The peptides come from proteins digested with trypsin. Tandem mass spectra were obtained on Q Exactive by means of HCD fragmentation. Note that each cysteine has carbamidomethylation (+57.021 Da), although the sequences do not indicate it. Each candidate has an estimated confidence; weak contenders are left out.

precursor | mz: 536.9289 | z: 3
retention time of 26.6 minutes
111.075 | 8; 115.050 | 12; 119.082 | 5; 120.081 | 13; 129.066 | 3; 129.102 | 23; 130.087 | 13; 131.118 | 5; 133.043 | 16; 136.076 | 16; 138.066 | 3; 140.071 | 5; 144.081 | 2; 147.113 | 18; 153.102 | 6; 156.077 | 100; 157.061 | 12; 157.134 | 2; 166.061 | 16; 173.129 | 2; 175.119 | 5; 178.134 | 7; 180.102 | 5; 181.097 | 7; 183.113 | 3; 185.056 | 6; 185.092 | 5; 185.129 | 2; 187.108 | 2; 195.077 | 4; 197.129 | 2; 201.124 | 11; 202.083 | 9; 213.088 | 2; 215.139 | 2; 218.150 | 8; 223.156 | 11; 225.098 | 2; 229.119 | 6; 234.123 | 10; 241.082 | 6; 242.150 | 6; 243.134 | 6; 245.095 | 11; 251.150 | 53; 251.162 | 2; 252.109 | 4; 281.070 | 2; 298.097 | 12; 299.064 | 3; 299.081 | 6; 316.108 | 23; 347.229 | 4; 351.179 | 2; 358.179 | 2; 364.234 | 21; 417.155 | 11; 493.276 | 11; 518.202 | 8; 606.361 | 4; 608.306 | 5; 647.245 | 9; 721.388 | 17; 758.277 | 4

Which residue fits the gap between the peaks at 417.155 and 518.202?
The gap amounts to 101.047; the matching residue is threonine (T) at residue mass 101.048.

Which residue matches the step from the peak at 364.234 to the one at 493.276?
Subtraction gives 129.042, which matches the residue mass of glutamate (E) (129.043).

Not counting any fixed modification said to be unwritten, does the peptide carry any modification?
No, none to report.

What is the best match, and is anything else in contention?
LHLELDLQETTCH
How sure: 99%
Could also be: n/a

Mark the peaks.
- imm. C(cam), 133.043
- y1-H2O, 138.066
- y1, 156.077
- internal LD-CO, 201.124
- internal LE-CO, 215.139
- a2, 223.156
- internal LD, 229.119
- internal LQ, 242.150
- internal LE, 243.134
- b2, 251.150
- y2-H2O, 298.097
- y2, 316.108
- b3, 364.234
- y3, 417.155
- b4, 493.276
- y4, 518.202
- b5, 606.361
- y5, 647.245
- b6, 721.388
- y6-NH3, 758.277

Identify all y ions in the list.
y1, y2, y3, y4 and y5.

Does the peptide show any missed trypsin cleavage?
It has none.